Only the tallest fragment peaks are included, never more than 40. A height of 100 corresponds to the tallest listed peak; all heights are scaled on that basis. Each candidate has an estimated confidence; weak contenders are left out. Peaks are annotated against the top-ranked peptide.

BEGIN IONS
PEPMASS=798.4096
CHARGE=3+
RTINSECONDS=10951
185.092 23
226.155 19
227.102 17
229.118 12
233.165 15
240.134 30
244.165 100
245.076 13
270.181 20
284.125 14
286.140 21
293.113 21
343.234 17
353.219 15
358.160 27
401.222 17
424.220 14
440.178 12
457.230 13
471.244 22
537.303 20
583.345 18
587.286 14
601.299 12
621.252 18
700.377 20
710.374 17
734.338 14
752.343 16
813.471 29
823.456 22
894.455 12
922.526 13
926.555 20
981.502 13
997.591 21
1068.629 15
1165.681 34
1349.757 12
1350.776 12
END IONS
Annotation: 244.17 = y2; 343.23 = y3; 813.47 = y7; 926.56 = y8; 997.59 = y9; 1068.63 = y10; 1165.68 = y11; 583.35 = y11²⁺; 1349.76 = y13; 752.34 = b7; 226.16 = y2-H2O; 621.25 = b6-H2O; 734.34 = b7-H2O; 185.09 = int PS; 227.10 = int EP; 229.12 = int ID; 240.13 = int PAA; 245.08 = int DE; 293.11 = int EY; 353.22 = int PAAI; 358.16 = int IDE; 424.22 = int PSPAA; 457.23 = int DELV; 471.24 = int IIDE; 537.30 = int PSPAAI
Top candidate: TASSEYLYEPSPAAIIDELVPK, 90%
Theoretical neutral mass: 2392.2050 Da; Error: +0.8 ppm; Backbone bonds with an ion: 9 of 21; Protein match: ATP synthase gamma chain (atpG, Q8KAW9); Organism: Chlorobaculum tepidum; Observed mass: 2392.207 Da

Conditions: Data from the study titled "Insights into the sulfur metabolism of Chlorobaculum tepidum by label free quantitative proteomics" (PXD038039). The biological material was derived from Chlorobaculum tepidum TLS. Sample details: material: whole cell lysate; time: 20 hours post incubation. Cleaved with trypsin. The technique used to fragment the peptides was HCD.